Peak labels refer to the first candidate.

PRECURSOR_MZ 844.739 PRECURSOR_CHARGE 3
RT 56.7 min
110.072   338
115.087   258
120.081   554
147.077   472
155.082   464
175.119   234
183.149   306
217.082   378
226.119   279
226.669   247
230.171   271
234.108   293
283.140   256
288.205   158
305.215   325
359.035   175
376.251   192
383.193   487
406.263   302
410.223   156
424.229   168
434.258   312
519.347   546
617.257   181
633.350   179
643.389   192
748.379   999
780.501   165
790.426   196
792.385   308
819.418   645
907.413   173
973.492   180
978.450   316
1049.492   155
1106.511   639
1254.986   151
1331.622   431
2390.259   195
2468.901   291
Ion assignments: 155.082 = PG internal | 175.119 = y1 | 226.119 = PQ internal | 283.140 = PQG internal | 288.205 = y2 | 305.215 = cleaved tag | 383.193 = PGLD internal | 406.263 = a1 | 434.258 = b1 | 633.350 = b3 | 643.389 = y6 | 748.379 = b4 | 792.385 = y7 | 819.418 = b5 | 907.413 = y8 | 973.492 = b7 | 978.450 = y9 | 1049.492 = y10 | 1106.511 = y11 | 1331.622 = y13
Leading candidate: [TMTpro]-EAQDAPGLDPQGAADC[Methylthio]AQGVLR
Confidence in the match: 0.99
Molecular formula: C98[13C]7H171N29[15N]2O37S2 | Monoisotopic mass: 2531.2069 Da | Share of listed intensity explained: 56% | Protein: Homeobox protein cut-like 1 (CUX1, P39880) | Position in protein: 787-808 | Taxon: Homo sapiens | Precursor neutral mass: 2531.195 Da

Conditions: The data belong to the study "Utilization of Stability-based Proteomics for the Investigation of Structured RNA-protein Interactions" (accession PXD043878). The sample originates from Homo sapiens. The sample: strain: LNCaP; material: nuclear lysate. The peptides result from digestion with trypsin. Spectra from Orbitrap Exploris 480, fragmentation method HCD.